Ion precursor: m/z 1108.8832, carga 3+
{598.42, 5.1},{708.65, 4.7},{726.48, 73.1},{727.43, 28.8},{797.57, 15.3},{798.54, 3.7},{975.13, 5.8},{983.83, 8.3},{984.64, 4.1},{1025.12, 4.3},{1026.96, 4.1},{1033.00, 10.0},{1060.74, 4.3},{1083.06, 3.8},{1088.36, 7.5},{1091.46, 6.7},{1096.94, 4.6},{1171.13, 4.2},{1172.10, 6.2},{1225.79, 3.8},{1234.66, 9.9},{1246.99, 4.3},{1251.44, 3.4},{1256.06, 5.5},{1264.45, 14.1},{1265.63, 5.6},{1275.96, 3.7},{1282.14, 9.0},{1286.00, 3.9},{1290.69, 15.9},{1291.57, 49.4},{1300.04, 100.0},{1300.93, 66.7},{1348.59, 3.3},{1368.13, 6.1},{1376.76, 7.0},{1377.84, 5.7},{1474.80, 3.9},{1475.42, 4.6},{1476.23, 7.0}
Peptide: MIMTNPIATGKDPTFDTITYEWAPPGVTQK at M+1 [70%]; alternatively MIMTN(deam)PIATGKDPTFDTITYEWAPPGVTQK [10%]
The 1 Da shift has two readings: isotope or deamidation.
Assigned peaks, taking the likeliest candidate:
ion	m/z
b23(2+)	1300.04
y7	726.48
y7 M+1	727.43
b23-18(2+)	1290.69
y8	797.57
b22(2+)	1264.45
y27(3+) or y9	983.83
y12	1376.76
y12 M+1	1377.84
b19(2+)	1025.12
b21(2+)	1171.13
y8 M+1	798.54

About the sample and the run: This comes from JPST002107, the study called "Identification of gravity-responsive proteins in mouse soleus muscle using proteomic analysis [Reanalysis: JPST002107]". Organism of origin: Mus musculus. The digesting enzyme was trypsin. Precursors were fragmented using CID; instrument: LTQ Orbitrap Elite. Low-resolution MS/MS; allow 0.5 m/z on fragment masses.